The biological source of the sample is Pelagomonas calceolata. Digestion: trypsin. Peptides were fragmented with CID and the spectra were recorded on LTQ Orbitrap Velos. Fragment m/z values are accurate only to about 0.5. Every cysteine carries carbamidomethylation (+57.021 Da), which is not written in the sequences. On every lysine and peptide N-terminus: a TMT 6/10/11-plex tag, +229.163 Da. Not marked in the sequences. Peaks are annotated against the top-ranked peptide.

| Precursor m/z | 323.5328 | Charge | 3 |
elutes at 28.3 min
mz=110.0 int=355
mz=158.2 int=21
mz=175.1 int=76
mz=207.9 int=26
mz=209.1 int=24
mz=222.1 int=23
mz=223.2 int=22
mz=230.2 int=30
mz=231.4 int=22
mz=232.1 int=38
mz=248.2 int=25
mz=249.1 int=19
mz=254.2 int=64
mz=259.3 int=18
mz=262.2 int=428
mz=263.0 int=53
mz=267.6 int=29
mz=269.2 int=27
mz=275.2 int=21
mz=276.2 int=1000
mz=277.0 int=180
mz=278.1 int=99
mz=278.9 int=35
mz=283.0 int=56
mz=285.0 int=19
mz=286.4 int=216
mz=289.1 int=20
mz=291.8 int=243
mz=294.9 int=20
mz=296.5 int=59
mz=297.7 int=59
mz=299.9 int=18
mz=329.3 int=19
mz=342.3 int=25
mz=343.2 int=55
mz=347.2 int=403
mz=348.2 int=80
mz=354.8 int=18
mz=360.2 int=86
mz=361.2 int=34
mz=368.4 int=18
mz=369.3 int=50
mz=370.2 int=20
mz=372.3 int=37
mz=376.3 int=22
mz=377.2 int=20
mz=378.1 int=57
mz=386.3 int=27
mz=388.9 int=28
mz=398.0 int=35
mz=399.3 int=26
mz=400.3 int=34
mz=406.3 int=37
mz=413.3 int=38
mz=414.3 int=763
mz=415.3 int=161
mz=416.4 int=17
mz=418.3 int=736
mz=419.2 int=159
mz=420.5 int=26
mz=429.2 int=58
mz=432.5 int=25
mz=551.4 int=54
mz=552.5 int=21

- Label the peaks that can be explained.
  175.1 (y1+), 276.2 (y2+), 347.2 (y3+), 418.3 (y4+), 343.2 (b1+), 414.3 (b2+), 551.4 (b3+), 386.3 (a2+), 110.0 (immonium H), 415.3 (b2+ isotope), 419.2 (y4+ isotope), 552.5 (b3+ isotope)

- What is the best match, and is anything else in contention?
  LAHAATR (0.99)